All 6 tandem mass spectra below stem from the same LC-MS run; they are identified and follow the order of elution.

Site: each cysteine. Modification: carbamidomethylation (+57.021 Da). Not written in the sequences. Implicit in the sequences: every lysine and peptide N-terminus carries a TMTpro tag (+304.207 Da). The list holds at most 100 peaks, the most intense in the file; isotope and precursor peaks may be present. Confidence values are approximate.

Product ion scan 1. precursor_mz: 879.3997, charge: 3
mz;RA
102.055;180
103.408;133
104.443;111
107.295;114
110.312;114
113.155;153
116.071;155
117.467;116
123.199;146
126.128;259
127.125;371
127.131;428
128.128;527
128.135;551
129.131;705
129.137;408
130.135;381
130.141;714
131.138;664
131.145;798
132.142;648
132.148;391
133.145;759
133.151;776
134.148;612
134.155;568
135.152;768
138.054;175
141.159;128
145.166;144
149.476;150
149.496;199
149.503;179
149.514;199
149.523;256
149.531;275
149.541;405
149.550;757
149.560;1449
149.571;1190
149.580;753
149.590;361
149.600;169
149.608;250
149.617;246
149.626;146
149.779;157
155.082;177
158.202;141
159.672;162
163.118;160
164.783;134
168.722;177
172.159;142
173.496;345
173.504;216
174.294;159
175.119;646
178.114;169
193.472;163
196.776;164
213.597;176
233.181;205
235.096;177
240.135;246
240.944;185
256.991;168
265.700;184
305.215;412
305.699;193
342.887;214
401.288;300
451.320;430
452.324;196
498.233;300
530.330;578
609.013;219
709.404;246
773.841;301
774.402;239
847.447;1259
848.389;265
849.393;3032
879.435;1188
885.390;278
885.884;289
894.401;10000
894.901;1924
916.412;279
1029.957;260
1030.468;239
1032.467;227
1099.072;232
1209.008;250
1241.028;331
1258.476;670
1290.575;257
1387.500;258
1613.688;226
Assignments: 175.119 y1; 401.288 y3; 530.330 y4; 774.402 y6; 1290.575 y10; 894.401 y14^2+; 849.393 b6; 885.390 y14-H2O^2+; 498.233 internal EDPR; 102.055 immonium E; 305.215 whole tag; 126.128 reporter ion; 127.125 reporter ion; 127.131 reporter ion; 128.128 reporter ion; 128.135 reporter ion; 129.131 reporter ion; 129.137 reporter ion; 130.135 reporter ion; 130.141 reporter ion; 131.138 reporter ion; 131.145 reporter ion; 132.142 reporter ion; 132.148 reporter ion; 133.145 reporter ion; 133.151 reporter ion; 134.148 reporter ion; 134.155 reporter ion; 135.152 reporter ion; 894.901 y14^2+ isotope
Shortlist:
#1 GGGEEDPREDEEEEEDELLR, probability 0.90
Explained intensity: 59%
Source protein: Putative GTP-binding protein 6 (Gtpbp6, Q3U6U5)
Location: 56-75
Precursor neutral mass: 2635.177 Da
Order not shown by the fragments: G1-D6, P7-D10, E15-D16

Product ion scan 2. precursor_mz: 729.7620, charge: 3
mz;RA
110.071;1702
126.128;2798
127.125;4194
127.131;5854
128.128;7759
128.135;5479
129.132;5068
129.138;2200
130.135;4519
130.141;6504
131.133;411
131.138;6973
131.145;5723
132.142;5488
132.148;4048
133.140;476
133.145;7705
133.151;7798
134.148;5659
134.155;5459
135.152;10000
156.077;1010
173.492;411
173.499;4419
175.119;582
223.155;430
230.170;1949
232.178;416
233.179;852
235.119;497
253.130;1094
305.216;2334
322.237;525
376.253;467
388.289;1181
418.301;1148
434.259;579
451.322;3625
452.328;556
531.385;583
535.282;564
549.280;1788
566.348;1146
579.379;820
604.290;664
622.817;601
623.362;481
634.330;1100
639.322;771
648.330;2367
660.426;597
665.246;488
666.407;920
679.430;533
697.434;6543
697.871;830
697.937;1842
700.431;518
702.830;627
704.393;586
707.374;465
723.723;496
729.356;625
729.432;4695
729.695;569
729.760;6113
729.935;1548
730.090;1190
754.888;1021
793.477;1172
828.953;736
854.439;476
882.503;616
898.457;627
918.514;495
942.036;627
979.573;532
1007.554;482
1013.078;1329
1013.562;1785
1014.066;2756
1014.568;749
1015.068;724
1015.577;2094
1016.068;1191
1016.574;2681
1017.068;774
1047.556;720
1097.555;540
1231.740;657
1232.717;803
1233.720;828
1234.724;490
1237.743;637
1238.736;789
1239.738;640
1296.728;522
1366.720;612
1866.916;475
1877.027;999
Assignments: 451.322 y1; 579.379 y2; 828.953 y8^2+; 418.301 b1; 531.385 b2; 660.426 b3; 918.514 b5; 1047.556 b6; 729.760 precursor^3+; 305.216 whole tag; 126.128 reporter ion; 127.125 reporter ion; 127.131 reporter ion; 128.128 reporter ion; 128.135 reporter ion; 129.132 reporter ion; 129.138 reporter ion; 130.135 reporter ion; 130.141 reporter ion; 131.133 reporter ion; 131.138 reporter ion; 131.145 reporter ion; 132.142 reporter ion; 132.148 reporter ion; 133.140 reporter ion; 133.145 reporter ion; 133.151 reporter ion; 134.148 reporter ion; 134.155 reporter ion; 135.152 reporter ion; 452.328 y1 isotope; 730.090 precursor^3+ isotope
Shortlist:
#1 LIEEEEEKQK, probability 0.90
Explained intensity: 62%
Source protein: Nucleolar protein 10 (Nol10, Q5RJG1)
Location: 457-466
Precursor neutral mass: 2186.264 Da
Order not shown by the fragments: E7-K8

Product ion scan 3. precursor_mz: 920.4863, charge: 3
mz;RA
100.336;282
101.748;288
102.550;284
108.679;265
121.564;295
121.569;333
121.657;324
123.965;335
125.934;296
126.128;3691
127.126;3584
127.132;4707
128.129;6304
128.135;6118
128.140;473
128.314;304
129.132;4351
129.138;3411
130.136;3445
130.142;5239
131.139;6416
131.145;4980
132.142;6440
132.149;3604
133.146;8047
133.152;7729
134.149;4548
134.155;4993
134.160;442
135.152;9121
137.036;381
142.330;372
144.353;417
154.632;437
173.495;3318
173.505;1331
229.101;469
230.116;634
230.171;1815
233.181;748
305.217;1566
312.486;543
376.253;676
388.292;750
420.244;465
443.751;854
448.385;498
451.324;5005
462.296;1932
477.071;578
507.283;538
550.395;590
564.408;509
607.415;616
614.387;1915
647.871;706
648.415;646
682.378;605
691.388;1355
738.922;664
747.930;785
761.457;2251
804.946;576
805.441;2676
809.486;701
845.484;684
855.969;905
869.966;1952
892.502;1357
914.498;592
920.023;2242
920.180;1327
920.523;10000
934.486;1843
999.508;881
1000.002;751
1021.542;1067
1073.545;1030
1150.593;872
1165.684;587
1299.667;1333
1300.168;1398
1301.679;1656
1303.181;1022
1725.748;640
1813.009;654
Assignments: 451.324 y1; 614.387 y2; 761.457 y3; 892.502 y4; 1021.542 y5; 1150.593 y6; 376.253 b1; 462.296 b3^2+; 1165.684 b5; 647.871 b6^2+; 691.388 b7^2+; 747.930 b8^2+; 805.441 b9^2+; 869.966 b10^2+; 934.486 b11^2+; 1073.545 b13^2+; 682.378 b7-H2O^2+; 738.922 b8-H2O^2+; 305.217 whole tag; 126.128 reporter ion; 127.126 reporter ion; 127.132 reporter ion; 128.129 reporter ion; 128.135 reporter ion; 128.140 reporter ion; 129.132 reporter ion; 129.138 reporter ion; 130.136 reporter ion; 130.142 reporter ion; 131.139 reporter ion; 131.145 reporter ion; 132.142 reporter ion; 132.149 reporter ion; 133.146 reporter ion; 133.152 reporter ion; 134.149 reporter ion; 134.155 reporter ion; 134.160 reporter ion; 135.152 reporter ion
Shortlist:
#1 AKDQNESLDEEMFYK, probability 0.99
Explained intensity: 74%
Source protein: Fermitin family homolog 2 (Fermt2, Q8CIB5)
Location: 660-674
Precursor neutral mass: 2758.437 Da
Order not shown by the fragments: K2-D3, Q4-N5

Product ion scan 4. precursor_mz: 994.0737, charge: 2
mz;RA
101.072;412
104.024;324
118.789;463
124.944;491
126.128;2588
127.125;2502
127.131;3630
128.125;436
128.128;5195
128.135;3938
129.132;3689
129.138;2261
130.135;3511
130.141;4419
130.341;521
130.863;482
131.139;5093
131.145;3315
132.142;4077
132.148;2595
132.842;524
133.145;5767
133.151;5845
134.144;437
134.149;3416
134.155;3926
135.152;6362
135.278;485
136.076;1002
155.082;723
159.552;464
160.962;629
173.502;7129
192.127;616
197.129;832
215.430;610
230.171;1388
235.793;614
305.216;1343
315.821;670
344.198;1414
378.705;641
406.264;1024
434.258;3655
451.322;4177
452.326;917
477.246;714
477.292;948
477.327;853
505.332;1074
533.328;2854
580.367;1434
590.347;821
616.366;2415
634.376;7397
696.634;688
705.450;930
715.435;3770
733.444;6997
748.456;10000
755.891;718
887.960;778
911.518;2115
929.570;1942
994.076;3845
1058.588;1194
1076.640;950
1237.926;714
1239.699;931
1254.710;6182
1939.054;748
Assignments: 451.322 y1; 580.367 y2; 748.456 y4; 911.518 y5; 1058.588 y6; 1254.710 y8; 434.258 b1; 533.328 b2; 634.376 b3; 733.444 b4; 929.570 b6; 1076.640 b7; 1239.699 b8; 616.366 b3-H2O; 715.435 b4-H2O; 406.264 a1; 505.332 a2; 705.450 a4; 994.076 precursor^2+; 197.129 internal VP; 344.198 internal PVF; 136.076 immonium Y; 305.216 whole tag; 126.128 reporter ion; 127.125 reporter ion; 127.131 reporter ion; 128.125 reporter ion; 128.128 reporter ion; 128.135 reporter ion; 129.132 reporter ion; 129.138 reporter ion; 130.135 reporter ion; 130.141 reporter ion; 131.139 reporter ion; 131.145 reporter ion; 132.142 reporter ion; 132.148 reporter ion; 133.145 reporter ion; 133.151 reporter ion; 134.144 reporter ion; 134.149 reporter ion; 134.155 reporter ion; 135.152 reporter ion; 452.326 y1 isotope
Shortlist:
#1 EVTVPVFYPAEK, probability 0.99
Explained intensity: 85%
Source protein: Cell surface glycoprotein MUC18 (Mcam, Q8R2Y2)
Location: 242-253
Precursor neutral mass: 1986.133 Da
Order not shown by the fragments: P5-V6, P9-A10

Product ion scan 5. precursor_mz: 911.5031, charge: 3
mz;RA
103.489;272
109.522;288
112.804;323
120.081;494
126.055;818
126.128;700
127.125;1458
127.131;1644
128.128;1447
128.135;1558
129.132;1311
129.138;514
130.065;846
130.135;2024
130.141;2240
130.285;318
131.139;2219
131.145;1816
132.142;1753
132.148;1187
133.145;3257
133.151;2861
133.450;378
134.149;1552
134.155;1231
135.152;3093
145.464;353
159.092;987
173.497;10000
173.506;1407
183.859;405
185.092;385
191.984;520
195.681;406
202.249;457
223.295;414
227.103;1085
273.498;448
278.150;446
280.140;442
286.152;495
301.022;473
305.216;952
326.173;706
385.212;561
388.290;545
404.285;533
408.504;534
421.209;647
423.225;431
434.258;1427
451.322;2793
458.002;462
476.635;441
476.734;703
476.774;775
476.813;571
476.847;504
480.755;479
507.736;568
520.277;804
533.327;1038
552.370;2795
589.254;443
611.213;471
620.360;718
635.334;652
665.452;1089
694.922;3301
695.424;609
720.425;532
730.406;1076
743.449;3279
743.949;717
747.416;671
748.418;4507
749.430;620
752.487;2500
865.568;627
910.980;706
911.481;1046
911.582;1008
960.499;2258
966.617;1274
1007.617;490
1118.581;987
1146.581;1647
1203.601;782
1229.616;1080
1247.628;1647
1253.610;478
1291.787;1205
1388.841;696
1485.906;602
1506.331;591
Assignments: 451.322 y1; 552.370 y2; 665.452 y3; 752.487 y4; 865.568 y5; 966.617 y6; 1291.787 y9; 1388.841 y10; 694.922 y10^2+; 743.449 y11^2+; 434.258 b1; 533.327 b2; 620.360 b3; 748.418 b4; 960.499 b6; 1146.581 b7; 1247.628 b8; 730.406 b4-H2O; 1229.616 b8-H2O; 720.425 a4; 1118.581 a7; 227.103 internal PE; 326.173 internal PEV; 421.209 internal PPPE; 423.225 internal PPEV; 520.277 internal PPPEV; 159.092 immonium W; 305.216 whole tag; 126.128 reporter ion; 127.125 reporter ion; 127.131 reporter ion; 128.128 reporter ion; 128.135 reporter ion; 129.132 reporter ion; 129.138 reporter ion; 130.135 reporter ion; 130.141 reporter ion; 131.139 reporter ion; 131.145 reporter ion; 132.142 reporter ion; 132.148 reporter ion; 133.145 reporter ion; 133.151 reporter ion; 134.149 reporter ion; 134.155 reporter ion; 135.152 reporter ion; 695.424 y10^2+ isotope; 743.949 y11^2+ isotope
Shortlist:
#1 EVSQPDWTPPPEVTLSLTK, probability 0.99
Explained intensity: 68%
Source protein: Protein disulfide-isomerase A4 (Pdia4, P08003)
Location: 159-177
Precursor neutral mass: 2731.487 Da
Order not shown by the fragments: P5-D6, P11-V13

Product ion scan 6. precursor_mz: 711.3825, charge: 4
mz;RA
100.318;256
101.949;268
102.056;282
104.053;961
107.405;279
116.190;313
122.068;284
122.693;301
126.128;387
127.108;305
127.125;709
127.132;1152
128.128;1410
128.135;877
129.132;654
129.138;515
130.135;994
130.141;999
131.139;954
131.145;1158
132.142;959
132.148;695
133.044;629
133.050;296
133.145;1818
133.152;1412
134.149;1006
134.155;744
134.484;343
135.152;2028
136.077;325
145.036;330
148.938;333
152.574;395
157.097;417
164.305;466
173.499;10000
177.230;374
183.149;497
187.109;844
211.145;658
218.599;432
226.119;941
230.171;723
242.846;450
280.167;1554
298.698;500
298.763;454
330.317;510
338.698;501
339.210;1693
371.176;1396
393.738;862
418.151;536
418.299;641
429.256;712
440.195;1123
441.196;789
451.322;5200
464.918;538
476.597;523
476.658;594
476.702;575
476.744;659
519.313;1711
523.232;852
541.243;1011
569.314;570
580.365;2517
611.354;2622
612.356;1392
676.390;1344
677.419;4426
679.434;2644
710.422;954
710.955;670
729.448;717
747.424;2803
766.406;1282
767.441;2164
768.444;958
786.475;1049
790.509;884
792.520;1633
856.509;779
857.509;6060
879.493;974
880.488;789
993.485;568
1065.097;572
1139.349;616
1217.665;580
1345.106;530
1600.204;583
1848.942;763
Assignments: 451.322 y1; 580.365 y2; 677.419 y3; 339.210 y3^2+; 790.509 y4; 418.299 b1; 676.390 b3; 747.424 b4; 993.485 b6; 729.448 y10-H2O^2+; 102.056 immonium E; 104.053 immonium M; 126.128 reporter ion; 127.125 reporter ion; 127.132 reporter ion; 128.128 reporter ion; 128.135 reporter ion; 129.132 reporter ion; 129.138 reporter ion; 130.135 reporter ion; 130.141 reporter ion; 131.139 reporter ion; 131.145 reporter ion; 132.142 reporter ion; 132.148 reporter ion; 133.145 reporter ion; 133.152 reporter ion; 134.149 reporter ion; 134.155 reporter ion; 135.152 reporter ion
Shortlist:
#1 IEEAMDGSETPQLFTVLPEK, probability 0.90
Explained intensity: 39%
Source protein: Splicing factor 3B subunit 2 (Sf3b2, Q3UJB0)
Location: 754-773
Precursor neutral mass: 2841.501 Da
Order not shown by the fragments: M5-D6, G7-V16
Probably co-isolated: DVPLGAPLCIIVEK/3 at m/z 711.43, with 519.313 b2; 679.434 y3; 786.475 b5; 792.520 y4; 857.509 b6

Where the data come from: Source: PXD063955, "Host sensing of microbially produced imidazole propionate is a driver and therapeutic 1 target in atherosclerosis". Species: Mus musculus. The enzyme used for digestion was trypsin. Fragmentation was carried out by HCD, with Orbitrap Fusion as the instrument.